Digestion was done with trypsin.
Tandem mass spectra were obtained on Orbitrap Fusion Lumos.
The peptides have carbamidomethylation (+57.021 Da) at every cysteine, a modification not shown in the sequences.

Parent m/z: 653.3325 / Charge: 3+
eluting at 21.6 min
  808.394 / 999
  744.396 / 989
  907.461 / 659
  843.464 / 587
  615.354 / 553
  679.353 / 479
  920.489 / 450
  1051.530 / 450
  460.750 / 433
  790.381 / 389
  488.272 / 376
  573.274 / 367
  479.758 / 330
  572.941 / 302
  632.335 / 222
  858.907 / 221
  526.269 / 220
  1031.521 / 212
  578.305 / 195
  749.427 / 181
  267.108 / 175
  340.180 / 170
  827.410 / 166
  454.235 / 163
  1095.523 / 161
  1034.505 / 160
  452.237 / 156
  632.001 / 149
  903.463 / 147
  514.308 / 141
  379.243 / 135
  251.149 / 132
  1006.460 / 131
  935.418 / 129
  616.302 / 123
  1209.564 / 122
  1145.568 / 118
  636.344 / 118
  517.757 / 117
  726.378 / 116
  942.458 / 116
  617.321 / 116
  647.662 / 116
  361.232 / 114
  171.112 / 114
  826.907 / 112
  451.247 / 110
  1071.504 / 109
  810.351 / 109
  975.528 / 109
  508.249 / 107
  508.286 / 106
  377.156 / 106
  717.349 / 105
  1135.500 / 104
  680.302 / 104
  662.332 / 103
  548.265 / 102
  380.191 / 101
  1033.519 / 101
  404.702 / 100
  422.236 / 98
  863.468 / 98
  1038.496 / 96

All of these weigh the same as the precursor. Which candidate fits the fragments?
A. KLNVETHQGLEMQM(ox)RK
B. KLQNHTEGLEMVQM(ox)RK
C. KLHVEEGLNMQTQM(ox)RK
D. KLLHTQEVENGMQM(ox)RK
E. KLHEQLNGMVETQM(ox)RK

E (KLHEQLNGMVETQM(ox)RK).

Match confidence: 0.99
Fragment ions: {"y6": 808.394, "y6-CH4SO": 744.396, "y7": 907.461, "y7-CH4SO": 843.464, "y5-CH4SO": 615.354, "y5": 679.353, "b8": 920.489, "b9": 1051.530, "b8++": 460.750, "y13++": 790.381, "y14+++ M+1": 573.274, "y14+++": 572.941, "prec-CH4SO+++ M+1": 632.335, "y14++": 858.907, "b9++": 526.269, "y9-CH4SO": 1031.521, "y4": 578.305, "b6": 749.427, "internal HE": 267.108, "y5++": 340.180, "y14-CH4SO++ M+1": 827.410, "y7++": 454.235, "y9": 1095.523, "b9-NH3": 1034.505, "b8-NH3++": 452.237, "prec-CH4SO+++": 632.001, "b8-NH3": 903.463, "y4-CH4SO": 514.308, "b3": 379.243, "internal LH": 251.149, "y10": 1209.564, "y10-CH4SO": 1145.568, "b5": 636.344, "b9-NH3++": 517.757, "prec-NH3+++": 647.662, "b3-H2O": 361.232, "y14-CH4SO++": 826.907, "internal LHEQ": 508.249, "b4": 508.286, "y12-NH3++": 717.349, "y5-NH3": 662.332, "y9++": 548.265, "internal LHE": 380.191, "b9-H2O": 1033.519, "y6++": 404.702, "y7-CH4SO++": 422.236, "b7": 863.468, "y8": 1038.496}